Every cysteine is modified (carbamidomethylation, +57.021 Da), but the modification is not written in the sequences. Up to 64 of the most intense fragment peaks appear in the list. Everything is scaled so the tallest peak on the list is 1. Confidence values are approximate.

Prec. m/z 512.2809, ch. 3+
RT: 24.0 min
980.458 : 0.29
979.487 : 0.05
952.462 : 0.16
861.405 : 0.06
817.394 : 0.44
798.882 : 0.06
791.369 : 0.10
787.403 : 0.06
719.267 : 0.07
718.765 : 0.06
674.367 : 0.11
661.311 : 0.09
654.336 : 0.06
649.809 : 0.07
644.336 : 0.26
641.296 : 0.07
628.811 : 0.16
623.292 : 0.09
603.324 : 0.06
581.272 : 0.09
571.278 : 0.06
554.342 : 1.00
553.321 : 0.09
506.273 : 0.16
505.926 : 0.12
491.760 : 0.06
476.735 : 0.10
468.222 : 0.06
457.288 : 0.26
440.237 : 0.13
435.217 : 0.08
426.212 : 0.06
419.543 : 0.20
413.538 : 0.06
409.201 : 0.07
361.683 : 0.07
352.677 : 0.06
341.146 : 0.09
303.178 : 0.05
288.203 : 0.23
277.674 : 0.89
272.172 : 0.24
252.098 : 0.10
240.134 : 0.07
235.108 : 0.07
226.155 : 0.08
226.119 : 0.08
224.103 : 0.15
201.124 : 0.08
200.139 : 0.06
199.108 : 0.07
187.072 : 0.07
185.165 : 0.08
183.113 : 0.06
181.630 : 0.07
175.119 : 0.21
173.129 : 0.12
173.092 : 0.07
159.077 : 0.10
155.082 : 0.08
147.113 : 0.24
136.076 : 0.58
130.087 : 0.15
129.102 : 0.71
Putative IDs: {"ERPTHTFLIHGAR": "90%"}
PTMs: none | Formula: C68H107N23O18 | Calculated mass: 1533.8164 Da | Mass error: +2.9 ppm | Cleavages seen: 6 of 12 | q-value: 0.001 | Neutral mass: 1533.821 Da | Residues whose order the peaks leave open: E1-T6, G11-A12
Identified fragments:
* 175.119 = y1
* 303.178 = y3
* 440.237 = y4
* 553.321 = y5
* 361.683 = b6^2+
* 435.217 = b7^2+
* 491.760 = b8^2+
* 352.677 = b6-H2O^2+
* 426.212 = b7-H2O^2+
* 506.273 = precursor-H2O^3+

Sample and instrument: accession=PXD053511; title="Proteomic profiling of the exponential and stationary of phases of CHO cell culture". Organism of origin: Cricetulus griseus. Conditions of this sample: strain: CHO-K1GS (non-antibody producing); material: cell pellet; medium: CD FortiCHO with 4 mM L-glutamine; treatment: cycloheximide before harvest; dose: 100 µg/ml for 5 min; time: 96 h (exponential phase). Digestion protease: trypsin. Acquisition details: instrument Orbitrap Eclipse, fragmentation HCD.